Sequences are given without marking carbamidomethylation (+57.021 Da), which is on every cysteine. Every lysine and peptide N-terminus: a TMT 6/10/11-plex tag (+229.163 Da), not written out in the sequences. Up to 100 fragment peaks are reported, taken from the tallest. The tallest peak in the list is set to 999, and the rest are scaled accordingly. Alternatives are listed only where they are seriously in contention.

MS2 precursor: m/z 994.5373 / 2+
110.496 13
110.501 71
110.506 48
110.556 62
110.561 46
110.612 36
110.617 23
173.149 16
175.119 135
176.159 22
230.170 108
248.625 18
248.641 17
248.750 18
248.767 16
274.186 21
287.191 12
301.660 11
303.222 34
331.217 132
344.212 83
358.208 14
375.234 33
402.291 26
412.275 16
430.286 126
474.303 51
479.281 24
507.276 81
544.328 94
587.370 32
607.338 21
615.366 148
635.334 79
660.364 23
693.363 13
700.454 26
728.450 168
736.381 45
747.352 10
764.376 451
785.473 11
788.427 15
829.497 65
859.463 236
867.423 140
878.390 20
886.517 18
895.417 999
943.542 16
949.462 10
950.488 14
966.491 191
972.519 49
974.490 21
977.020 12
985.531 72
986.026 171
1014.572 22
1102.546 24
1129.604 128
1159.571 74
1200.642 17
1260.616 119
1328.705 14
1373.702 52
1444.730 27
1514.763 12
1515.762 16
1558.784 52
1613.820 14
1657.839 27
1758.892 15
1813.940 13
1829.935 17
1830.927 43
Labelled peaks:
mz,ion
175.119,y1 +R
274.186,y2 +V
375.234,y3 +T
474.303,y4 +V
660.364,y6 +GE
788.427,y7 +Q
859.463,y8 +A
974.490,y9 +D
1102.546,y11 +GA
1159.571,y12 +G
1260.616,y13 +T
1373.702,y14 +I
1444.730,y15 +A
1558.784,y16 +N
1657.839,y17 +V
331.217,b1 +T
430.286,b2 +V
544.328,b3 +N
615.366,b4 +A
728.450,b5 +I
829.497,b6 +T
886.517,b7 +G
943.542,b8 +G
1014.572,b9 +A
1129.604,b10 +D
1200.642,b11 +A
1328.705,b12 +Q
1514.763,b14 +GE
1613.820,b15 +V
1813.940,b17 +TV
358.208,y3-NH3
412.275,b2-H2O
303.222,a1
402.291,a2
587.370,a4
700.454,a5
985.531,prec-H2O^2
986.026,prec-NH3^2
230.170,whole tag
1515.762,b14 isotope
Matches: {"TVNAITGGADAQGEVTVR": "secure, 99%"}
Mods: only the fixed ones
Chemical formula: C80[13C]4H143N24[15N]O30
Monoisotopic mass: 1987.0537 Da
Intensity explained: 47%
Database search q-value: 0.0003
Protein match: 2-isopropylmalate synthase (leuA, A0A6P1ZK87)
Species: Oceanidesulfovibrio marinus
Observed mass: 1987.060 Da
Residues the ladder does not order: G13-E14

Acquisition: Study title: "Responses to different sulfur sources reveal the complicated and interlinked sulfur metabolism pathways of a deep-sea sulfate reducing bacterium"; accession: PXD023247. The sample was sourced from Oceanidesulfovibrio marinus. Sample details: run type: fraction series; strain: CS1; material: cells. Digestion protease: trypsin. Peptides were fragmented with HCD and the spectra were recorded on Q Exactive Plus.